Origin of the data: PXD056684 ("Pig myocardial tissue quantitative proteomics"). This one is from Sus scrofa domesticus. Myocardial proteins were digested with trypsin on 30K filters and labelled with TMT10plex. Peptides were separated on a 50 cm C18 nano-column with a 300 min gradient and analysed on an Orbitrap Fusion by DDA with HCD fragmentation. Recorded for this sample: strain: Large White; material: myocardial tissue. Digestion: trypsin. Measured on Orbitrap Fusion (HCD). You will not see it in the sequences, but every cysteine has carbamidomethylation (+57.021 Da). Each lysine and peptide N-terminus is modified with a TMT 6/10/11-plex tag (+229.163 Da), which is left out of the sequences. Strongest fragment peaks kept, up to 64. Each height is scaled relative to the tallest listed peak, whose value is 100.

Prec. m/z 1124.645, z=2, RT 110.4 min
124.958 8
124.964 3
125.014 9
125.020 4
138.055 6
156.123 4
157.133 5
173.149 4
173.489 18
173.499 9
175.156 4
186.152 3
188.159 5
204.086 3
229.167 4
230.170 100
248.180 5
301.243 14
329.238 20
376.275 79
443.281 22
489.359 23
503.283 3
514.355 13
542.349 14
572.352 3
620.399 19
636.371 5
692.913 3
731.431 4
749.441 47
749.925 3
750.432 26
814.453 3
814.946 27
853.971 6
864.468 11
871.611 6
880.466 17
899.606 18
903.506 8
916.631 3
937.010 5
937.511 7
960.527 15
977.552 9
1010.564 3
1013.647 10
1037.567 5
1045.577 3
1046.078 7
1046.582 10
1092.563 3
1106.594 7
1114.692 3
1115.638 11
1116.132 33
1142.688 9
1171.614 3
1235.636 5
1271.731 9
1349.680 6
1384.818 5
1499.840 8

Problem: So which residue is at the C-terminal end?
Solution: Lysine (K)

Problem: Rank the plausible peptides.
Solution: VNVKNEEIDEMIK (confidence 99%)

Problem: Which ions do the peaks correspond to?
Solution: {"230.170": "intact tag", "376.275": "y1", "749.441": "y4", "1116.132": "p-NH3++", "814.946": "b10++", "750.432": "b9++", "489.359": "y2", "443.281": "b2", "329.238": "b1", "620.399": "y3", "899.606": "b4", "880.466": "b11++", "960.527": "y12++", "542.349": "b3", "301.243": "a1", "514.355": "a3", "1115.638": "p-H2O++", "864.468": "y5", "1013.647": "b5", "1142.688": "b6", "977.552": "y6", "1271.731": "b7", "1499.840": "b9", "903.506": "y11++", "1106.594": "y7", "937.511": "b12++ M+1", "1349.680": "y9", "871.611": "a4", "853.971": "y10++", "636.371": "b7++", "1235.636": "y8", "1384.818": "b8", "937.010": "b12++", "731.431": "y4-H2O", "1114.692": "a6", "692.913": "b8++"}

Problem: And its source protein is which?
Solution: MYL2 (MYL2, Q8MHY0), residues 59 to 71; the same sequence is also encoded elsewhere (other genes: 1).

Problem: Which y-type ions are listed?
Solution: y1, y2, y3, y4, y5, y6, y7, y8, y9, y10, y11 and y12.

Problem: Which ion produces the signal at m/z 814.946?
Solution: The ion b10++ accounts for m/z 814.946: the first 10 residues (VNVKNEEIDE), charge 2+.

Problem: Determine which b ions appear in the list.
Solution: b1, b2, b3, b4, b5, b6, b7, b8, b9, b10, b11 and b12.